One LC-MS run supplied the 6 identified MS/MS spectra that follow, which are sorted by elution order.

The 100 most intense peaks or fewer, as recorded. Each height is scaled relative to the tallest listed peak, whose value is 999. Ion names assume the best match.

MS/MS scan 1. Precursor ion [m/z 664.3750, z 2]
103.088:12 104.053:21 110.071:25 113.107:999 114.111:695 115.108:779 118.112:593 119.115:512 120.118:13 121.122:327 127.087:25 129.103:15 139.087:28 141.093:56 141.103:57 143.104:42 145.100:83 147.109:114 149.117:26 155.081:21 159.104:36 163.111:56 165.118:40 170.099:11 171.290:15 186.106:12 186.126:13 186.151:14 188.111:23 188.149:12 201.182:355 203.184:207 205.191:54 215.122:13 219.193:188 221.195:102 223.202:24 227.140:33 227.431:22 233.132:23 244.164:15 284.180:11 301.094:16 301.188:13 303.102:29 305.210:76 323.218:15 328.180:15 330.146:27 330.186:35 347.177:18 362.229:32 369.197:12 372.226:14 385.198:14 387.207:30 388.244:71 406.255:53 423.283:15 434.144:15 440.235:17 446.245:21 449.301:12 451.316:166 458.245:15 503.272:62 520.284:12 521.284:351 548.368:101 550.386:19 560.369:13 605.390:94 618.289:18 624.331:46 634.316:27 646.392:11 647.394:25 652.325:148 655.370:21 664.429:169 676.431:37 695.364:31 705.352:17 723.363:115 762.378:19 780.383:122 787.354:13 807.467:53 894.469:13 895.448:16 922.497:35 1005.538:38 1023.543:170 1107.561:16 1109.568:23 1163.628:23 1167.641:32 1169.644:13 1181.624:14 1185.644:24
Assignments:
y_1 +K[iTRAQ8plex]: 451.316
y_2 +P: 548.368
y_3 +G: 605.390
y_4 +A: 676.431
y_5 +M: 807.467
y_6 +D: 922.497
b_1 +[iTRAQ8plex]-T: 406.255
b_2 +D: 521.284
b_3 +M: 652.325
b_4 +A: 723.363
b_5 +G: 780.383
b_2-H2O: 503.272
b_3-H2O: 634.316
b_4-H2O: 705.352
b_5-H2O: 762.378
a_3: 624.331
a_4: 695.364
precursor-H2O²⁺: 655.370
imm. M: 104.053
intact tag: 305.210
reporter: 113.107
reporter: 114.111
reporter: 115.108
reporter: 118.112
reporter: 119.115
reporter: 120.118
reporter: 121.122
Top hit: [iTRAQ8plex]-TDMAGPK[iTRAQ8plex] (confidence 99%)
Monoisotopic mass: 1326.7427 Da
Bonds covered: 6 of 6
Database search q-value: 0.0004

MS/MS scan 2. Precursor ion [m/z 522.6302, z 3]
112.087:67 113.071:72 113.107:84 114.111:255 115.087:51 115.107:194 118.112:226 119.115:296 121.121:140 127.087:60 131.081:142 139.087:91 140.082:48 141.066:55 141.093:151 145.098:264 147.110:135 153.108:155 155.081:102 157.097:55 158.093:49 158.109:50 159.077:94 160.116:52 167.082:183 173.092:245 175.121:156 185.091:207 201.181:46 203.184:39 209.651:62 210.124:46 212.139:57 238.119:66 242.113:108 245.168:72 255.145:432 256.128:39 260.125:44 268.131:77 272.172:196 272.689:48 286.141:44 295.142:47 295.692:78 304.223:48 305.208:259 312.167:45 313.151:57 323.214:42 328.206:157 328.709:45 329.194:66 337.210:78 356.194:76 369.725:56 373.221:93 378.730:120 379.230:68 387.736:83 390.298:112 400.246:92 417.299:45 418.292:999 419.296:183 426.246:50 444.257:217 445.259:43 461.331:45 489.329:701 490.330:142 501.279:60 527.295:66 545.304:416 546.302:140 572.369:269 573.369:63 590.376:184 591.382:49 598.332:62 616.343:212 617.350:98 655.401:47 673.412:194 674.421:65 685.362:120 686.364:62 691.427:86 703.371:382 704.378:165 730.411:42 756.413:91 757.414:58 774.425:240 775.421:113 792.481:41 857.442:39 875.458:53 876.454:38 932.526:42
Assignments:
y_1 +R: 175.121
y_2 +P: 272.172
y_3 +T: 373.221
y_4 +A: 444.257
y_5 +T: 545.304
y_6 +A: 616.343
y_7 +S: 703.371
y_8 +A: 774.425
y_9 +T: 875.458
b_1 +[iTRAQ8plex]-I: 418.292
b_2 +A: 489.329
b_3 +T: 590.376
b_4 +T: 691.427
b_5 +T: 792.481
y_1-NH3: 158.093
y_2-NH3: 255.145
y_3-NH3: 356.194
y_4-H2O: 426.246
y_5-H2O: 527.295
y_6-H2O: 598.332
y_7-H2O: 685.362
y_8-H2O: 756.413
y_9-H2O: 857.442
b_3-H2O: 572.369
b_4-H2O: 673.412
b_7-H2O: 932.526
a_1: 390.298
a_2: 461.331
int. AS-CO: 131.081
int. AS-H2O: 141.066
int. AT-CO: 145.098
int. AT-H2O: 155.081
int. AS: 159.077
int. AT: 173.092
int. TAS-H2O: 242.113
int. TAS: 260.125
imm. R-NH3: 112.087
reporter: 113.107
reporter: 114.111
reporter: 115.107
reporter: 118.112
reporter: 119.115
reporter: 121.121
b_1+i: 419.296
y_4+i: 445.259
b_2+i: 490.330
y_5+i: 546.302
b_3-H2O+i: 573.369
b_3+i: 591.382
y_6+i: 617.350
b_4-H2O+i: 674.421
y_7-H2O+i: 686.364
y_7+i: 704.378
y_8-H2O+i: 757.414
y_8+i: 775.421
y_9+i: 876.454
Top hit: [iTRAQ8plex]-IATTTASATATPR (confidence 99%)
Monoisotopic mass: 1564.8727 Da
Bonds covered: 12 of 12
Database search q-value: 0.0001

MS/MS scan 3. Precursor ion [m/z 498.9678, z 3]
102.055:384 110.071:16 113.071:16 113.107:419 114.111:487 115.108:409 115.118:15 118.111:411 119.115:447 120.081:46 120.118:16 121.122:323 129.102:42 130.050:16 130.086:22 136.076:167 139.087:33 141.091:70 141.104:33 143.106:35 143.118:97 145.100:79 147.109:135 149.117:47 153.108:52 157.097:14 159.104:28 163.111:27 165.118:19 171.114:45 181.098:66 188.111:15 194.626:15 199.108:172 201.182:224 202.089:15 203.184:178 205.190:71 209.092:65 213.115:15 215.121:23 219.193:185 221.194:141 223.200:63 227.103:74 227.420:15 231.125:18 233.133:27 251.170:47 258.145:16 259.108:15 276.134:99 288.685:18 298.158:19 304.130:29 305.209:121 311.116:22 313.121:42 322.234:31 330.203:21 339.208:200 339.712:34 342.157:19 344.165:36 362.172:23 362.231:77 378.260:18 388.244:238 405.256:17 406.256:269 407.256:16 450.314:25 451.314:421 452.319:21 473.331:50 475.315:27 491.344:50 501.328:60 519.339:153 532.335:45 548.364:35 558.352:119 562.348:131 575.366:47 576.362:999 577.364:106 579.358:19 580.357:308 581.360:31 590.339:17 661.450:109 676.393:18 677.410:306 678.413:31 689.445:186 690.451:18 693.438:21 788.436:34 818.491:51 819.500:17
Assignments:
y_1 +K[iTRAQ8plex]: 451.314
y_2 +E: 580.357
y_3 +P: 677.410
y_3²⁺: 339.208
b_1 +[iTRAQ8plex]-T: 406.256
b_2 +L: 519.339
b_3 +G: 576.362
b_4 +I: 689.445
b_5 +E: 818.491
y_2-H2O: 562.348
y_3-H2O²⁺: 330.203
y_4-H2O: 788.436
b_2-H2O: 501.328
b_3-H2O: 558.352
a_1: 378.260
a_2: 491.344
a_3: 548.364
a_4: 661.450
int. EP-CO: 199.108
int. EP-H2O: 209.092
int. EP: 227.103
imm. E: 102.055
intact tag: 305.209
reporter: 113.107
reporter: 114.111
reporter: 115.108
reporter: 115.118
reporter: 118.111
reporter: 119.115
reporter: 120.118
reporter: 121.122
y_3²⁺+i: 339.712
b_1+i: 407.256
y_1+i: 452.319
b_3+i: 577.364
y_2+i: 581.360
y_3+i: 678.413
b_4+i: 690.451
b_5+i: 819.500
Top hit: [iTRAQ8plex]-TLGIEPEK[iTRAQ8plex] (confidence 99%)
Monoisotopic mass: 1493.8915 Da
Bonds covered: 7 of 7
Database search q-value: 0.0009

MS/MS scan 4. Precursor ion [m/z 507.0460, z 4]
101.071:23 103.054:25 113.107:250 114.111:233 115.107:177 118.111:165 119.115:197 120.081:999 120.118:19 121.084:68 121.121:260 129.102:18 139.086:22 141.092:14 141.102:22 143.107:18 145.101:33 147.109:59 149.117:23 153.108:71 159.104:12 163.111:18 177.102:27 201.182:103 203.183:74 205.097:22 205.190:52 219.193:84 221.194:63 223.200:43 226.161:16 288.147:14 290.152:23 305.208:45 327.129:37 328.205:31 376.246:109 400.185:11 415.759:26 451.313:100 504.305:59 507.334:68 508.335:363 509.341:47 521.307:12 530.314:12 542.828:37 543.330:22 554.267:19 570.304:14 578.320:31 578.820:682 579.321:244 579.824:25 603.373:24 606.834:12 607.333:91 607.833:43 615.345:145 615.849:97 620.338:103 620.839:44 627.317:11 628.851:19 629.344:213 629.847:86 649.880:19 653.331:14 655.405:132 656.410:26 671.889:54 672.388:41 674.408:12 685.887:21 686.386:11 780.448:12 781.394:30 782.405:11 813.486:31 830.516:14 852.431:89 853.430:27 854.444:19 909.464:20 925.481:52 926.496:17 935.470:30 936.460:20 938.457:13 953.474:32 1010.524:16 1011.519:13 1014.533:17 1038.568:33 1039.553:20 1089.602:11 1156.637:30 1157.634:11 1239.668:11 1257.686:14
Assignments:
y_1 +K[iTRAQ8plex]: 451.313
y_1²⁺: 226.161
y_3 +FG: 655.405
y_3²⁺: 328.205
b_1 +[iTRAQ8plex]-A: 376.246
b_2 +Q: 504.305
b_3 +V: 603.373
b_4 +A: 674.408
b_5 +R: 830.516
b_5²⁺: 415.759
b_8²⁺ +PGG: 521.307
b_9 +D: 1156.637
b_9²⁺: 578.820
b_10 +T: 1257.686
b_10²⁺: 629.344
b_11²⁺ +I: 685.887
b_5-NH3: 813.486
b_9-NH3²⁺: 570.304
b_10-H2O: 1239.668
b_10-H2O²⁺: 620.338
int. FG-CO: 177.102
int. FG: 205.097
int. PGGD: 327.129
imm. Q: 101.071
reporter: 113.107
reporter: 114.111
reporter: 115.107
reporter: 118.111
reporter: 119.115
reporter: 120.118
reporter: 121.121
b_9²⁺+i: 579.321
b_9²⁺+2i: 579.824
b_10-H2O²⁺+i: 620.839
b_10²⁺+i: 629.847
y_3+i: 656.410
b_11²⁺+i: 686.386
b_9+i: 1157.634
Top hit: [iTRAQ8plex]-AQVARPGGDTIFGK[iTRAQ8plex] (confidence 99%)
Monoisotopic mass: 2024.1628 Da
Bonds covered: 10 of 13
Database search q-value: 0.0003

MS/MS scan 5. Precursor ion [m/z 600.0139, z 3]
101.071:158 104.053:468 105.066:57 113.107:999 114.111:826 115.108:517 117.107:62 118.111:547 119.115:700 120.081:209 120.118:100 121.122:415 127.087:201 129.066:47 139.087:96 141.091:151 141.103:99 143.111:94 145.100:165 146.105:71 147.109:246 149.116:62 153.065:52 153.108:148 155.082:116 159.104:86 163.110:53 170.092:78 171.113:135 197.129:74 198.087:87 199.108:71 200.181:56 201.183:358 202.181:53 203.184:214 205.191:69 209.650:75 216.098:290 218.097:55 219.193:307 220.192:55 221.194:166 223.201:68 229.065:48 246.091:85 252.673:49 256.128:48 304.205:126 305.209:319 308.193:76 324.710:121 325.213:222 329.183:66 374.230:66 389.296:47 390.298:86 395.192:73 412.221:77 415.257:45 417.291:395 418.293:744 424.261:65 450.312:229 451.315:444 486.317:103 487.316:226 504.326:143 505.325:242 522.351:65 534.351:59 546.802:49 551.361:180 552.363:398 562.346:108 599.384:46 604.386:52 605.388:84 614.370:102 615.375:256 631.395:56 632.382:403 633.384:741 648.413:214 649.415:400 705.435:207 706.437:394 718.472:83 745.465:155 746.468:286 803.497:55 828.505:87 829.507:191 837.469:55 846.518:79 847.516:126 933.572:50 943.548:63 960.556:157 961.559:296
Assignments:
y_1 +K[iTRAQ8plex]: 451.315
y_2 +T: 552.363
y_3 +P: 649.415
y_3²⁺: 325.213
y_4 +G: 706.437
y_5 +M: 837.469
b_1 +[iTRAQ8plex]-I: 418.293
b_2 +S: 505.325
b_3 +Q: 633.384
b_4 +L: 746.468
b_5 +T: 847.516
b_6 +N: 961.559
y_2-H2O: 534.351
y_3-NH3: 632.382
b_2-H2O: 487.316
b_3-H2O: 615.375
b_5-H2O: 829.507
b_6-H2O: 943.548
a_1: 390.298
a_3: 605.388
a_4: 718.472
int. GP-CO: 127.087
int. GP: 155.082
int. PT-CO: 171.113
int. SQ-H2O: 198.087
int. PT: 199.108
int. SQ: 216.098
int. NM-CO: 218.097
int. NM: 246.091
int. GPT: 256.128
int. SQL: 329.183
imm. Q: 101.071
imm. M: 104.053
intact tag: 305.209
reporter: 113.107
reporter: 114.111
reporter: 115.108
reporter: 117.107
reporter: 118.111
reporter: 119.115
reporter: 120.118
reporter: 121.122
Top hit: [iTRAQ8plex]-ISQLTNMGPTK[iTRAQ8plex] (confidence 99%)
Monoisotopic mass: 1797.0280 Da
Bonds covered: 10 of 10
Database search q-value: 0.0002

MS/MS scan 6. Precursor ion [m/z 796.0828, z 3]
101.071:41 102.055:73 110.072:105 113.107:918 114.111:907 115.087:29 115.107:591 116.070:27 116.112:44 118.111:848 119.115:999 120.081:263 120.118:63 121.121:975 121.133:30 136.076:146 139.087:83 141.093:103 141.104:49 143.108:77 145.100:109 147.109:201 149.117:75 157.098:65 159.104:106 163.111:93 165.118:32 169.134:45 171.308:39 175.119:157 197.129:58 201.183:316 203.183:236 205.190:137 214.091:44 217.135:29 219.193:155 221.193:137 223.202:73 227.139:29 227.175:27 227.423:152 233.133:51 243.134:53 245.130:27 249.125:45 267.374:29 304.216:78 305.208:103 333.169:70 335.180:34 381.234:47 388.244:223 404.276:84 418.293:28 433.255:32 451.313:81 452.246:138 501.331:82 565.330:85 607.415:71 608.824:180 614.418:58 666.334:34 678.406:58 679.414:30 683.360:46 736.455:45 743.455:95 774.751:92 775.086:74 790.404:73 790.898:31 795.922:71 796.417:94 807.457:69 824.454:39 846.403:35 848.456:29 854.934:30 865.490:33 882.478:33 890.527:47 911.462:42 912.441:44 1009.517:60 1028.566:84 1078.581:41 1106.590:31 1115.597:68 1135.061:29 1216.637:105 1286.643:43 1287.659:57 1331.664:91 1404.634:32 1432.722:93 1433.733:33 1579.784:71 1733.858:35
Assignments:
y_1 +R: 175.119
y_2 +K[iTRAQ8plex]: 607.415
y_2²⁺: 304.216
y_3 +E: 736.455
y_4 +E: 865.490
y_4²⁺: 433.255
y_5 +Y: 1028.566
y_6 +S: 1115.597
y_7 +T: 1216.637
y_7²⁺: 608.824
y_8 +D: 1331.664
y_8²⁺: 666.334
y_9 +T: 1432.722
y_10 +F: 1579.784
y_10²⁺: 790.404
y_11²⁺ +E: 854.934
y_12²⁺ +L: 911.462
b_1 +[iTRAQ8plex]-M[Oxidation]: 452.246
b_2 +L: 565.330
b_3 +L: 678.406
b_4 +E: 807.457
y_11-NH3²⁺: 846.403
b_2-CH4SO: 501.331
b_3-CH4SO: 614.418
b_4-CH4SO: 743.455
b_5-CH4SO: 890.527
precursor-CH4SO³⁺: 774.751
imm. E: 102.055
imm. Y: 136.076
reporter: 113.107
reporter: 114.111
reporter: 115.107
reporter: 116.112
reporter: 118.111
reporter: 119.115
reporter: 120.118
reporter: 121.121
b_3+i: 679.414
precursor-CH4SO³⁺+i: 775.086
y_9+i: 1433.733
Top hit: [iTRAQ8plex]-M[Oxidation]LLEFTDTSYEEK[iTRAQ8plex]R (confidence 99%)
Monoisotopic mass: 2385.2347 Da
Bonds covered: 13 of 13
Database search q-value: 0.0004

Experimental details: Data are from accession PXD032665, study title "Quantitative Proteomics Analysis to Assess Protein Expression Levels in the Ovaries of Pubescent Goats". Species: Capra hircus. Conditions of this sample: strain: Anhui white goat; material: ovary; itraq mix: prepubertal and pubertal ovaries. Enzyme: trypsin. Source instrument: Q Exactive HF.